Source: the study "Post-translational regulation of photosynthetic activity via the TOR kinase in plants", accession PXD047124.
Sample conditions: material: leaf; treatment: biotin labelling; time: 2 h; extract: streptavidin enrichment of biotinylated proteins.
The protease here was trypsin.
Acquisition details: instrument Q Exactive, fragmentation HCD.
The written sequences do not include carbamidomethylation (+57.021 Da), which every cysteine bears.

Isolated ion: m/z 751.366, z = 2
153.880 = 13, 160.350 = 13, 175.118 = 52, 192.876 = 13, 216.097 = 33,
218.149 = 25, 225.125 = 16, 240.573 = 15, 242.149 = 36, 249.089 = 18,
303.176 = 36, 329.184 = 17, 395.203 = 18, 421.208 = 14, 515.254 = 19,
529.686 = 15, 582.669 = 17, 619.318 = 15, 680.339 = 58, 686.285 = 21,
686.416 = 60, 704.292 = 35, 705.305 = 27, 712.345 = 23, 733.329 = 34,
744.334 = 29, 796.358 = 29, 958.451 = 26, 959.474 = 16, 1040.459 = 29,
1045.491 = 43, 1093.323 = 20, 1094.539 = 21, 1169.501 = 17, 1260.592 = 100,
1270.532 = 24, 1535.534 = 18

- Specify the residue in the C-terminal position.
  Arginine [R].

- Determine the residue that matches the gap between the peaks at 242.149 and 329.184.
  The distance between the peaks is 87.035, which fits the residue mass of serine (S), 87.032.

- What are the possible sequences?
  IQSQSTIDNPDQR, 0.99

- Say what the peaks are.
  175.118: y1
225.125: b2-NH3
242.149: b2
303.176: y2
329.184: b3
515.254: y4
744.334: y6
958.451: y8
1045.491: y9
1260.592: y11